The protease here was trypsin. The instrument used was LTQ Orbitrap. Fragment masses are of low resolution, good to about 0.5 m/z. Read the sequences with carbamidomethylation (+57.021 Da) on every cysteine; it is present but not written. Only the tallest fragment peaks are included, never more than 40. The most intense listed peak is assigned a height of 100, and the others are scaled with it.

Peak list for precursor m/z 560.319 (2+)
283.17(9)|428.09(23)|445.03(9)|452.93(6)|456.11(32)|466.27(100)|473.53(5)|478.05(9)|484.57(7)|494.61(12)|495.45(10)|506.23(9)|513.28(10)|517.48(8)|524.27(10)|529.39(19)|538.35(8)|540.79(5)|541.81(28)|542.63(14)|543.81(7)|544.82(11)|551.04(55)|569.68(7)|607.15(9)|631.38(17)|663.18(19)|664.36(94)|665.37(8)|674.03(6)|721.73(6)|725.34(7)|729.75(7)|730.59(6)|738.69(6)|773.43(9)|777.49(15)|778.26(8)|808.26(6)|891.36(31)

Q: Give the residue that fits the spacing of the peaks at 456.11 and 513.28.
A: The distance between the peaks is 57.17, which fits the residue mass of glycine (G), 57.02.

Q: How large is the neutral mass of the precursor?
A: Neutral mass: 1118.623 Da; formula: (m/z − 1.00728) × 2.

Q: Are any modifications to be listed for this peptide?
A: Yes, it carries a heavy SILAC label on R11.

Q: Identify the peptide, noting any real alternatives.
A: MGPGIGAILER[Label:13C(6)] - 0.99

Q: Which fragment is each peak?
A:
* 456.11 = b5
* 466.27 = y9++
* 494.61 = y10++
* 513.28 = b6
* 551.04 = p-H2O++
* 607.15 = y5
* 664.36 = y6
* 665.37 = y6 iso1
* 777.49 = y7

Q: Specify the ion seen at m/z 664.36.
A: It is y6 at m/z 664.36: the last 6 residues (GAILER), charge 1+.

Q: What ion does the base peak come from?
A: m/z 466.27 is labelled y9++, which refers to the last 9 residues (PGIGAILER), charge 2+.

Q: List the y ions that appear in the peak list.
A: y5, y6, y7, y9 and y10.

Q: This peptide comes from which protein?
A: Myelin expression factor 2 (Myef2, Q8C854), residues 478 to 488.